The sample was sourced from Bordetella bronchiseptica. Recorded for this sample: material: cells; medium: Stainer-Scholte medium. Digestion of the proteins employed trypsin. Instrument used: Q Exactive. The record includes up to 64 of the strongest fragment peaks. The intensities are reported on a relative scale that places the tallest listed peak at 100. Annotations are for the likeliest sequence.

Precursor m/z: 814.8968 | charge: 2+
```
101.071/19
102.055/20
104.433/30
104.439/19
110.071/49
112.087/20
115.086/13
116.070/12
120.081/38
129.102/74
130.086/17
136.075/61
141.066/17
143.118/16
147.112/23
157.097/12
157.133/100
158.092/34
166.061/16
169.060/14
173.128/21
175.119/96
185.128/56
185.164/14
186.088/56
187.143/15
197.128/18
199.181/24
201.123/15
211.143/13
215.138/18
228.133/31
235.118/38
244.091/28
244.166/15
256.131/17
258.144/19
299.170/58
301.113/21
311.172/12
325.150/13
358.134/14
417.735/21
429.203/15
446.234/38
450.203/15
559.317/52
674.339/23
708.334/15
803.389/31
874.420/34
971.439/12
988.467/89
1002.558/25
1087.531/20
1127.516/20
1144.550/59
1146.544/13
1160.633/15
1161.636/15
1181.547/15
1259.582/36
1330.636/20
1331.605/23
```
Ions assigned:
a2	157.133
y1	175.119
y9	988.467
int(GV-CO)	129.102
y11	1144.550
b3	299.170
int(NA)	186.088
b2	185.128
y5	559.317
y4	446.234
y12	1259.582
y8	874.420
y1-NH3	158.092
y7	803.389
int(LN)	228.133
int(ADG)	244.091
y6	674.339
int(NAD)	301.113
y11-NH3	1127.516
y10	1087.531
immonium E	102.055
y13	1330.636
immonium R-NH3	112.087
y4-NH3	429.203
int(NADG)	358.134
y9-NH3	971.439
int(GV)	157.097
Best match: ALNADGVNAEDIAAER (very strong)
PTMs: none
Chemical formula: C66H109N21O27
Calculated monoisotopic mass: 1627.7802 Da
Explained intensity: 59%
Backbone bonds with an ion: 12 of 15
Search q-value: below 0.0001
Protein match: Elongation factor Ts (tsf, Q7WJ93)
Residues: 188-203
Species: Bordetella bronchiseptica
Observed mass: 1627.779 Da